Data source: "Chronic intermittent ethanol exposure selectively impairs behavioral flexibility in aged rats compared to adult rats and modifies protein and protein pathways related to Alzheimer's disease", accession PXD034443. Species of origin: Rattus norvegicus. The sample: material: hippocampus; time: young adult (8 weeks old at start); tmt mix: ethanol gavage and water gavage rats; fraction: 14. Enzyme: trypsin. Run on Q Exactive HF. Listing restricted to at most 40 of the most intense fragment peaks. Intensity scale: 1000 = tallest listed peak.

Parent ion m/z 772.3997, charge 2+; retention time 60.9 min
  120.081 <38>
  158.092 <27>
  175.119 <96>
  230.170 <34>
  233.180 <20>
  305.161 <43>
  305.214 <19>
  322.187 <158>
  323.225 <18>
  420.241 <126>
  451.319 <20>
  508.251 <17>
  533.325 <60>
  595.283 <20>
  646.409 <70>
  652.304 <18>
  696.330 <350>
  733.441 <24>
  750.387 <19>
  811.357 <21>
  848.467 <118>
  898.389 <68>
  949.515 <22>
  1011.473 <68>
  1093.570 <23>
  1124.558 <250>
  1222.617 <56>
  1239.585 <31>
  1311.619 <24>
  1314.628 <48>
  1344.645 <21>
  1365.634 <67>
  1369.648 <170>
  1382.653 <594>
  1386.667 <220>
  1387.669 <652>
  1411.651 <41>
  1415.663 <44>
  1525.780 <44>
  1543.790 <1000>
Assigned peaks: 175.119 [y1+] | 322.187 [y2+] | 508.251 [y4+] | 595.283 [y5+] | 696.330 [y6+] | 811.357 [y7+] | 898.389 [y8+] | 1011.473 [y9+] | 1124.558 [y10+] | 420.241 [b1+] | 533.325 [b2+] | 646.409 [b3+] | 733.441 [b4+] | 848.467 [b5+] | 949.515 [b6+] | 1093.570 [b8+] | 1222.617 [b9+] | 158.092 [y1-NH3+] | 305.161 [y2-NH3+] | 1543.790 [prec+] | 120.081 [imm. F] | 305.214 [intact tag]
Best candidate: [TMTpro]-DIISDTSGEFR
Certainty: confident, 99%
PTMs: a TMTpro tag on the N-terminus | Elemental formula: C60[13C]7H107N15[15N]2O24 | Mass error: -0.1 ppm | Matched intensity: 56% | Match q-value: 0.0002 | Protein: Annexin A2 (Anxa2, Q07936) | Position in protein: 158-168 | Taxon: Rattus norvegicus | Precursor neutral mass: 1542.785 Da | Order not shown by the fragments: none